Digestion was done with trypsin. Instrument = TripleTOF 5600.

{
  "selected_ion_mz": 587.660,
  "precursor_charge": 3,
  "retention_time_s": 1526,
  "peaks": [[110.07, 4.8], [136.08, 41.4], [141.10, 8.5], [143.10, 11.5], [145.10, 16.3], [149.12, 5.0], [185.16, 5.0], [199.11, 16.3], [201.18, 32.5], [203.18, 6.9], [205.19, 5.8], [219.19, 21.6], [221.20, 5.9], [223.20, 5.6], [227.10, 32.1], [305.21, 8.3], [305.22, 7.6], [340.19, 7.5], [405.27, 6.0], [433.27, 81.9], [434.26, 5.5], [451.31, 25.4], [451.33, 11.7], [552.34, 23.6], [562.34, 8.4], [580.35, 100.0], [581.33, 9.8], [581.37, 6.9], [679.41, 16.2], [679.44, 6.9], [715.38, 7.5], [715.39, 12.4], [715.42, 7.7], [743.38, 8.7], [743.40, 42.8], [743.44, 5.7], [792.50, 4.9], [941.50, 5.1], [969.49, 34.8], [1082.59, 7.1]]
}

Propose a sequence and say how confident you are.
(+304.21)-QFYPELVEK(+304.21)
How sure: firm

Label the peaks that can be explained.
{"136.08": "immonium Y", "199.11": "internal PE-CO", "227.10": "internal PE", "340.19": "internal PEL", "405.27": "a1", "433.27": "b1", "451.31": "y1", "552.34": "a2", "562.34": "b2-H2O", "580.35": "b2", "679.44": "y3", "715.42": "a3", "743.40": "b3", "792.50": "y4", "941.50": "a5", "969.49": "b5", "1082.59": "b6"}